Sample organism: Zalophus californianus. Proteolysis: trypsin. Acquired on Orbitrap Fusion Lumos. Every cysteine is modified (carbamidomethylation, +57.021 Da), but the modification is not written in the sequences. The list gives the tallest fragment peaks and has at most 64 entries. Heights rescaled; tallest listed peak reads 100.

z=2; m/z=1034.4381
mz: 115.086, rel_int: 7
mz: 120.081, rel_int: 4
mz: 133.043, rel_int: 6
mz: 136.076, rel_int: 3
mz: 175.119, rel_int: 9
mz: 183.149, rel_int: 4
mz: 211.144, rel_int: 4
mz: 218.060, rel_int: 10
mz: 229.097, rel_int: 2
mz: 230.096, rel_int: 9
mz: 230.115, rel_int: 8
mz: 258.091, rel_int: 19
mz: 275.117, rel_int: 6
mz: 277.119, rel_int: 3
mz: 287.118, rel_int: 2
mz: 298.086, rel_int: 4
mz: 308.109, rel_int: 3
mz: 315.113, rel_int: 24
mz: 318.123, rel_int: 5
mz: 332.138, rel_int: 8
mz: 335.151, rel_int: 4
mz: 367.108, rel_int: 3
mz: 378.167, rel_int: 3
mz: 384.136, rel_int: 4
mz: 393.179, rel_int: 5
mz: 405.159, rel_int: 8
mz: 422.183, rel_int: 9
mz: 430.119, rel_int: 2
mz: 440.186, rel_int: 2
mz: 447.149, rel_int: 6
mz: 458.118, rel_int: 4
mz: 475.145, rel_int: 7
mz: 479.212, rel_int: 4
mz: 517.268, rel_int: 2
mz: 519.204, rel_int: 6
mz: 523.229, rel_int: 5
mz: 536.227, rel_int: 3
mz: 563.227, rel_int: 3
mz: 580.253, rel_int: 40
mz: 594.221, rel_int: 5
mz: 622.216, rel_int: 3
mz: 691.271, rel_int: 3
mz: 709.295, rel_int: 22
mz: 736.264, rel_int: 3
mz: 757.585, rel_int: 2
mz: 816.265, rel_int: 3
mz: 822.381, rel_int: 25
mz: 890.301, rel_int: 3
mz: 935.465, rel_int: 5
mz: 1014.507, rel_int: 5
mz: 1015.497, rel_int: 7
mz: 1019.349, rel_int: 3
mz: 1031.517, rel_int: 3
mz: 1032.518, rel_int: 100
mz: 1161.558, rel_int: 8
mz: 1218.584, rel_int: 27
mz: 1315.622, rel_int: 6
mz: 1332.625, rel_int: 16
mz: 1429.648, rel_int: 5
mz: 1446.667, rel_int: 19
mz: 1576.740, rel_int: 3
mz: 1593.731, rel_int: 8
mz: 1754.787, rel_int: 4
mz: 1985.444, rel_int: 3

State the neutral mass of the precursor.
Taking the proton mass 1.00728 off the m/z and then multiplying by 2 gives 2066.862 Da.

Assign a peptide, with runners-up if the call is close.
CGPCFNNGEPILEGTSCR [secure]

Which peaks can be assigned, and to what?
175.119 -> y(1)+; 335.151 -> y(2)+; 422.183 -> y(3)+; 523.229 -> y(4)+; 580.253 -> y(5)+; 709.295 -> y(6)+; 822.381 -> y(7)+; 935.465 -> y(8)+; 1032.518 -> y(9)+; 1161.558 -> y(10)+; 1218.584 -> y(11)+; 1332.625 -> y(12)+; 1446.667 -> y(13)+; 1593.731 -> y(14)+; 218.060 -> b(2)+; 315.113 -> b(3)+; 475.145 -> b(4)+; 622.216 -> b(5)+; 736.264 -> b(6)+; 318.123 -> y(2)-NH3+; 405.159 -> y(3)-NH3+; 563.227 -> y(5)-NH3+; 1014.507 -> y(9)-H2O+; 1015.497 -> y(9)-NH3+; 1429.648 -> y(13)-NH3+; 890.301 -> b(8)-NH3+; 133.043 -> a(1)+; 287.118 -> a(3)+; 447.149 -> a(4)+; 594.221 -> a(5)+; 183.149 -> internal-PI-CO; 211.144 -> internal-PI; 230.096 -> internal-PC-CO; 258.091 -> internal-PC; 308.109 -> internal-CF; 519.204 -> internal-PCFN; 120.081 -> imm. F

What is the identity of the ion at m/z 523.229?
mz=523.229; ion=y(4)+; description=the last 4 residues (TSCR), charge 1+

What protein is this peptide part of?
Complement component C8 alpha chain isoform X1 (C8A, A0A6J2BC92), residues 520 to 537.

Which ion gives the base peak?
m/z 1032.518, ion y(9)+, the last 9 residues (PILEGTSCR), charge 1+.